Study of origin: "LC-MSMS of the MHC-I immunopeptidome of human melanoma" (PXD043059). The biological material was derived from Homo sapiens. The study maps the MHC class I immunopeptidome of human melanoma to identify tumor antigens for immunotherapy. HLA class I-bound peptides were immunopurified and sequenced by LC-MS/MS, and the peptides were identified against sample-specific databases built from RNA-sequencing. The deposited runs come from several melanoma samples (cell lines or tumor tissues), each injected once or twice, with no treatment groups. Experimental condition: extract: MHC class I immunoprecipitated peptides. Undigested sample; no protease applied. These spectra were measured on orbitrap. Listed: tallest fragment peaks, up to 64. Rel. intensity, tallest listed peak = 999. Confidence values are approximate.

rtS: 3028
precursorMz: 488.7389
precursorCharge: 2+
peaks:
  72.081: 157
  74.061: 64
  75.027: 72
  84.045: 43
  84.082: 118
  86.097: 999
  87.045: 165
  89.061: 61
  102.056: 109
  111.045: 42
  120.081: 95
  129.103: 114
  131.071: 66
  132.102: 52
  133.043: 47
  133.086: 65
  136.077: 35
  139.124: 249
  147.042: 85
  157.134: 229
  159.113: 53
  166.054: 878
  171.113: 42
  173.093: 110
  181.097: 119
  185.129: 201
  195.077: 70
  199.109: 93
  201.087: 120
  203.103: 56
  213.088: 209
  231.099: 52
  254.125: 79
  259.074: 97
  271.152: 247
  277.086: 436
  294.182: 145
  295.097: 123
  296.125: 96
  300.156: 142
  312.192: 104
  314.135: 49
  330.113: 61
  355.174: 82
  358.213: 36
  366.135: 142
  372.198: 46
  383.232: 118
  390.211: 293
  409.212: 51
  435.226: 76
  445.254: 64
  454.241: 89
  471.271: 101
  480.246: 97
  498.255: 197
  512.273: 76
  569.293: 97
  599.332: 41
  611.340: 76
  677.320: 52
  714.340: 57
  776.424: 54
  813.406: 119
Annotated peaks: imm. L/I 86.10 | y1 166.05 | y2-18 277.09 | a2 157.13 | DP internal 213.09 | b2 185.13 | b5 498.26 | PTL-18 internal 294.18 | y3 366.14 | b3 300.16 | y2 295.10 | AE internal 201.09 | PT-18 internal 181.10 | PTLA internal 383.23 | AE-28 internal 173.09 | imm. E 102.06 | PTL internal 312.19 | b5-18 480.25 | DPT-18 internal 296.13 | PT internal 199.11 | PTLAE internal 512.27 | b6 611.34 | imm. T 74.06 | y6 677.32 | y2-64 231.10 | DPT internal 314.14 | imm. E-18 84.05 | PT-28 internal 171.11
Likeliest peptide: IADPTLAEM(+15.99)
Conf.: very high
PTMs: oxidation on M9
Calculated mass: 975.4583 Da
Bond coverage: 6 of 8
Measured neutral mass: 975.463 Da